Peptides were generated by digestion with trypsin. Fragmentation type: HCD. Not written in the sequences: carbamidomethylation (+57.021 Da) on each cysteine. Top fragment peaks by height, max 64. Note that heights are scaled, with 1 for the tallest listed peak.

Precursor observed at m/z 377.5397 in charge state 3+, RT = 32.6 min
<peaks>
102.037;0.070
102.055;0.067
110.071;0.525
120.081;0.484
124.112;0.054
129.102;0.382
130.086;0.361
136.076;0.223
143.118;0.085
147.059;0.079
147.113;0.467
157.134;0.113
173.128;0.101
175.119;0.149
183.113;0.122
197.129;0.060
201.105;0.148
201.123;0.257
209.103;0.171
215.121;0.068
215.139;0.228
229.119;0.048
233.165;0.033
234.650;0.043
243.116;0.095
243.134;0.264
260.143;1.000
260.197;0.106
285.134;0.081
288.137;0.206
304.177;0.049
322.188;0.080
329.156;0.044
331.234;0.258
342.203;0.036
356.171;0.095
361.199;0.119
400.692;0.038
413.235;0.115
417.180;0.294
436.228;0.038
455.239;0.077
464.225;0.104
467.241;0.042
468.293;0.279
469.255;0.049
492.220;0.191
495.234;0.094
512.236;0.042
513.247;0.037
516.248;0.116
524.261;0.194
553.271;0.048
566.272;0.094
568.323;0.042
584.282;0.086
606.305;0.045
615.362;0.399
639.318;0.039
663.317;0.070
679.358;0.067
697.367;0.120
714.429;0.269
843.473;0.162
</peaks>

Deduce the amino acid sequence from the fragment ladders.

A neutral mass of 1129.597 Da follows from the precursor at m/z 377.5397 with charge 3+.

y ions read from the C-terminal end; the starting point is water plus a proton (19.018):
y1 147.113: +128.095 = K
y2 260.197: +113.084 = L/I
y3 331.234: +71.037 = A
y4 468.293: +137.059 = H
y5 615.362: +147.069 = F
y6 714.429: +99.067 = V
y7 843.473: +129.044 = E
From: last y ion; to: whole peptide (MH+); difference: 287.13 = possibly M + R, or T + W

b series from the N-terminal end, starting value H+ (1.007):
b2 288.137: +287.130 = possibly M + R, or T + W
b3 417.180: +129.043 = E
b4 516.248: +99.068 = V
b5 663.317: +147.069 = F

From these steps alone: {287.130}EVFHALK. L = Leu or Ile.

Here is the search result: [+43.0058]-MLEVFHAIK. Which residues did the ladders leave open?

[+43.0058]-ML accounts for the 287.130 gap (calc. 287.130).
Calculated mass 1129.595 Da; observed 1129.597 Da.

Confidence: high, 99%
Peak labels:
a2 260.143
Imm-H 110.071
Imm-F 120.081
y1 147.113
y5 615.362
y1-H2O 129.102
y1-NH3 130.086
b3 417.180
y4 468.293
y6 714.429
int. LE 243.134
y3 331.234
int. EV-CO 201.123
int. LE-CO 215.139
b2 288.137
int. HA 209.103
y7 843.473
b4 516.248
y7-H2O²⁺ 413.235
y2 260.197
int. FHA 356.171
int. FH 285.134
int. HAI 322.188
a1 147.059
int. VFHA 455.239
b5 663.317
Imm-E 102.055
int. FHAI 469.255
int. EV 229.119
y4²⁺ 234.650
b6²⁺ 400.692
int. EVFH 513.247
int. LEV 342.203